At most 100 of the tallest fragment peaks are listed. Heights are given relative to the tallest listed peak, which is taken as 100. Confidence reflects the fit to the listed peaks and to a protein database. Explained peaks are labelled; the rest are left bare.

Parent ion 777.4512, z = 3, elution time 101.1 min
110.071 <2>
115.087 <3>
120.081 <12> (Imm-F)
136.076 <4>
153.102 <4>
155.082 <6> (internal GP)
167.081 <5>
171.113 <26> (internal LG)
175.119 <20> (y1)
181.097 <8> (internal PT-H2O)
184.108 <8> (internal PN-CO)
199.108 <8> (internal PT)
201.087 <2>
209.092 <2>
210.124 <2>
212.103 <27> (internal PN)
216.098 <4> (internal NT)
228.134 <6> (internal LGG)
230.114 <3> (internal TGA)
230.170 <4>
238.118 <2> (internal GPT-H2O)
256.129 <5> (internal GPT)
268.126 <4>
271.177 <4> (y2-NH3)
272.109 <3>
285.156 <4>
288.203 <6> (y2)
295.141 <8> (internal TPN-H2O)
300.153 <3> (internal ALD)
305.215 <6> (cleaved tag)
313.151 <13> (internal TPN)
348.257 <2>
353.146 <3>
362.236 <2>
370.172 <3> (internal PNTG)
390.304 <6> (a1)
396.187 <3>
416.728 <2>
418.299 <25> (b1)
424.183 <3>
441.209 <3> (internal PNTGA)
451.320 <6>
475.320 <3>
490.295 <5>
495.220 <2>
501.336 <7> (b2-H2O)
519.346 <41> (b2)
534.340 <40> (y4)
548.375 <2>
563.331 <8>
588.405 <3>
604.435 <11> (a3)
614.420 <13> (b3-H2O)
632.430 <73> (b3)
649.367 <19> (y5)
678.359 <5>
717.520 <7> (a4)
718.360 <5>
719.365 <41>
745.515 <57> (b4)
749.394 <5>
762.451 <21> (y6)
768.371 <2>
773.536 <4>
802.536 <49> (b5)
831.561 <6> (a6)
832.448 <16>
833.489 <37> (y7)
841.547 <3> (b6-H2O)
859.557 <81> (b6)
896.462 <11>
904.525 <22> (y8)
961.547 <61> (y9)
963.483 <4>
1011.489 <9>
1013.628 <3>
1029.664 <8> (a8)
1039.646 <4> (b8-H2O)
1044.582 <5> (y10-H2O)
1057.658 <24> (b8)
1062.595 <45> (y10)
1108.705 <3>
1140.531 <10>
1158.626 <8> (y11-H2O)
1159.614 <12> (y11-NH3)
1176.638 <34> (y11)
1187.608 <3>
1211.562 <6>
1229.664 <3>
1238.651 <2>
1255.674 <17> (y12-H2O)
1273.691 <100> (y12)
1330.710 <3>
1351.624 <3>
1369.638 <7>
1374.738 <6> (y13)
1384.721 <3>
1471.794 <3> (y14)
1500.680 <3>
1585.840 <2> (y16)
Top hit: [TMTpro]-LTLLGGPTPNTGAALDFVLR [0.99]
Elemental formula: C100[13C]7H177N25[15N]2O30
Calculated monoisotopic mass: 2329.3330 Da
Precursor error: -0.5 ppm
Matched intensity: 81%
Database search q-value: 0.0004
Residues whose order the peaks leave open: F17-V18
Likely also present: [TMTpro]-GQNDLMGTAEDFADQFLR, charge 3, m/z 778.05; its peaks: b2 490.295, y4 563.331, y5 678.359, b4 719.365, y6 749.394, b5 832.448, y7 896.462, b6 963.483, y8 1011.489, y9 1140.531, y10 1211.562, y12 1369.638, y13 1500.680

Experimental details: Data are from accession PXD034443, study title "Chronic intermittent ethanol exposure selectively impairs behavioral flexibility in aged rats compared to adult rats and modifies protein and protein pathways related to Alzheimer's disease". This one is from Rattus norvegicus. Digest: trypsin. The measurements were made on Q Exactive HF.